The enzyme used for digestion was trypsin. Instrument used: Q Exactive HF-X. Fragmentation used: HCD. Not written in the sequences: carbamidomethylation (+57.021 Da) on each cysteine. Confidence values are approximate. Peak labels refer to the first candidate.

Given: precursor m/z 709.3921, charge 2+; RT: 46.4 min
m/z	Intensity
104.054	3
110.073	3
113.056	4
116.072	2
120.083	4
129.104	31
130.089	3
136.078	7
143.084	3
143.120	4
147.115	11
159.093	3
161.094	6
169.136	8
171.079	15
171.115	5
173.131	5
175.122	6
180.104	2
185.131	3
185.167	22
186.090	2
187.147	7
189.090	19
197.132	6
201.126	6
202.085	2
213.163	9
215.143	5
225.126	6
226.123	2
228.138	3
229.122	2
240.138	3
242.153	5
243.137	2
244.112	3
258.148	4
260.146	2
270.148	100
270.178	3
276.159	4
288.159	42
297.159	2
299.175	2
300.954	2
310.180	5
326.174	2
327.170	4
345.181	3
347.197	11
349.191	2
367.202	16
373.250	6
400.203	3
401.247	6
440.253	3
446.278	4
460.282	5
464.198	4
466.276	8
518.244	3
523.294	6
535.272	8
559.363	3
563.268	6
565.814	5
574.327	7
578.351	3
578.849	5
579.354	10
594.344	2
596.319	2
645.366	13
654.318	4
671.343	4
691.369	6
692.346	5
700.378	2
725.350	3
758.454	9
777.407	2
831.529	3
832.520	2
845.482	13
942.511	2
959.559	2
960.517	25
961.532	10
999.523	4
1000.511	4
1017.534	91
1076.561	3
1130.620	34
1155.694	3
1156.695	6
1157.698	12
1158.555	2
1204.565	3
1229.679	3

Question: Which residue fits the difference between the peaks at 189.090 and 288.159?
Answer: For a gap of 99.069, the match is valine (V), with residue mass 99.068.

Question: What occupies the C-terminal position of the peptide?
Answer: K (lysine).

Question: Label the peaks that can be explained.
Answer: y1 +K (147.115), y2 +E (276.159), y3 +A (347.197), y4 +I (460.282), y5 +N (574.327), y6 +A (645.366), y7 +I (758.454), y8 +S (845.482), y9 +N[+0.9840] (960.517), y10 +G (1017.534), y11 +I (1130.620), y11(2+) (565.814), y12 +V (1229.679), b2 +ST (189.090), b3 +V (288.159), b4 +I (401.247), y1-H2O (129.104), y1-NH3 (130.089), y2-H2O (258.148), y10-H2O (999.523), y10-NH3 (1000.511), b2-H2O (171.079), b3-H2O (270.148), b5-H2O (440.253), a2 (161.094), a4 (373.250), precursor-H2O(2+) (700.378), IG-CO internal (143.120), IG internal (171.115), TV-CO internal (173.131), IA internal (185.131), VI-CO internal (185.167), AN internal (186.090), TV internal (201.126), VI internal (213.163), NI internal (228.138), IAN internal (299.175)

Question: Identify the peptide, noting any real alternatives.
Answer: STVIGN[+0.9840]SIANIAEK (very strong)

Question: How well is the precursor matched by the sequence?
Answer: The calculated m/z is 709.3803, so the error is +16.7 ppm.